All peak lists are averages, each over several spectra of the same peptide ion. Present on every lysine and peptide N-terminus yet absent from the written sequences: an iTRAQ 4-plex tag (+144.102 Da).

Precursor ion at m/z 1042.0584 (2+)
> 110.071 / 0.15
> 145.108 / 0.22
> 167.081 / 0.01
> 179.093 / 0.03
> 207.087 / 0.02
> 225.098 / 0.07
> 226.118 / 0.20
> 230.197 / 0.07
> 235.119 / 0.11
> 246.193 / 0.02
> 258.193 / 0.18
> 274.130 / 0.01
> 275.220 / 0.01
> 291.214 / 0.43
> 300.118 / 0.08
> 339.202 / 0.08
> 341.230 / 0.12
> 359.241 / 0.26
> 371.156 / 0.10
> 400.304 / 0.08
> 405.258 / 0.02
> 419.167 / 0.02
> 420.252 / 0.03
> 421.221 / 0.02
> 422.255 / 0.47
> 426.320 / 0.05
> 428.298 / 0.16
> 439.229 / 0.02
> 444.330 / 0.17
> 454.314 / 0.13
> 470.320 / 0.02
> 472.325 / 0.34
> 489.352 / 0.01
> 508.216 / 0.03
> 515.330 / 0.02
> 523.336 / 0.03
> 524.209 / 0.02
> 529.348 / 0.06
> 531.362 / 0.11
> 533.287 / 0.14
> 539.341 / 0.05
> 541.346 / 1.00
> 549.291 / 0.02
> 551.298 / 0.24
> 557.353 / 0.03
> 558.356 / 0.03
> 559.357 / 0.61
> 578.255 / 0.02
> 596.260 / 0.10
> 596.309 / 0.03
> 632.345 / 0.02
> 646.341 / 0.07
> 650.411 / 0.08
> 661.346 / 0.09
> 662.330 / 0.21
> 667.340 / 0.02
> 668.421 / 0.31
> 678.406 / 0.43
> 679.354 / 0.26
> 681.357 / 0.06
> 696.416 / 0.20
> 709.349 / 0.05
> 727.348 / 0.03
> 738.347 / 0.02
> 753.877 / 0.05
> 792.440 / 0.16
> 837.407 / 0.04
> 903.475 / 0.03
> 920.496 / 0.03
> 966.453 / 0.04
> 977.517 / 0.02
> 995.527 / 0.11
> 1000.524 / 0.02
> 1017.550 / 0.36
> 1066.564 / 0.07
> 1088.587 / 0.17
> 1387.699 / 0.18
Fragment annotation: 541.35 [b4-H2O], 559.36 [b4], 422.26 [y2], 291.21 [y1], 678.41 [b5-H2O], 1017.55 [y7], 472.33 [b3], 668.42 [a5], 679.35 [y4], 359.24 [b2], 551.30 [y3], 145.11 [tag ion], 662.33 [y4-NH3], 226.12 [internal PQ], 696.42 [b5], 1387.70 [y11], 258.19 [b1], 1088.59 [y8], 444.33 [a3], 792.44 [y5], 110.07 [imm(H)], 533.29 [y3-H2O], 454.31 [b3-H2O], 341.23 [b2-H2O], 235.12 [internal HP], 531.36 [a4], 995.53 [b8], 596.26 [internal PSDAPQ], 371.16 [internal PSDA], 661.35 [y4-H2O], 300.12 [internal PSD], 339.20 [internal PQI], 230.20 [a1], 646.34 [b11++], 1066.56 [b9], 225.10 [internal SH], 753.88 [y12-H2O++], 596.31 [internal PQIQE], 903.48 [y6-NH3], 920.50 [y6], 727.35 [internal PQIQEM], 977.52 [b8-H2O], 1000.52 [y7-NH3], 207.09 [internal SH-H2O], 439.23 [internal TLSH]
Putative IDs: {"LTLSHPSDAPQIQEMK": "99%"}
PTMs: only the fixed ones | Monoisotopic mass: 2082.1023 Da | Cleavages seen: 13 of 15

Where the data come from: Sample organism: Plasmodium falciparum. Precursors were fragmented using HCD.